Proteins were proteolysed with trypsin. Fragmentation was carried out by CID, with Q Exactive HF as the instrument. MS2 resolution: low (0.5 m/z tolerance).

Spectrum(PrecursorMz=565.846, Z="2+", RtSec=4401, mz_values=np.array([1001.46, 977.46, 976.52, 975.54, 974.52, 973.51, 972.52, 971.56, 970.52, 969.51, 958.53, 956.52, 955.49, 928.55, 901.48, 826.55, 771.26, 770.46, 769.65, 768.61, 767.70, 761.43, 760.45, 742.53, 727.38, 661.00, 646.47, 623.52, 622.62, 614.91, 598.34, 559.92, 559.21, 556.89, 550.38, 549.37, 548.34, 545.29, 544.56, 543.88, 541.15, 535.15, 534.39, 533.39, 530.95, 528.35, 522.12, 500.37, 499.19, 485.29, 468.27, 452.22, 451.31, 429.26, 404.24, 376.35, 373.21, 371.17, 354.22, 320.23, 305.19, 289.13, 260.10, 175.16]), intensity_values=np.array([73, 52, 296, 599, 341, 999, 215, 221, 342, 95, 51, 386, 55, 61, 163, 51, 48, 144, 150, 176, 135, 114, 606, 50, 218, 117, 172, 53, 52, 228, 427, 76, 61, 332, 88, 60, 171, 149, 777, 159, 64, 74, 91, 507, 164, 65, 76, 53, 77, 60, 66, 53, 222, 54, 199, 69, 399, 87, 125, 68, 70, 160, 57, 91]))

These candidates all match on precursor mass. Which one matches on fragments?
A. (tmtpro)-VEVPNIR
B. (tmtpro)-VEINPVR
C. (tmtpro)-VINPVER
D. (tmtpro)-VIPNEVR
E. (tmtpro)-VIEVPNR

Answer: B
Matched b and y fragment ions: 7 for A, 10 for B, 5 for C, 5 for D and 7 for E.

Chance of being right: 98%
Identified fragments:
* 175.16 = y1
* 354.22 = y3-NH3
* 371.17 = y3
* 376.35 = a1
* 404.24 = b1
* 468.27 = y4-NH3
* 485.29 = y4
* 533.39 = b2
* 534.39 = b2 M+1
* 556.89 = prec-H2O 2+
* 598.34 = y5
* 646.47 = b3
* 727.38 = y6
* 742.53 = b4-H2O
* 760.45 = b4
* 761.43 = b4 M+1
* 928.55 = a6
* 956.52 = b6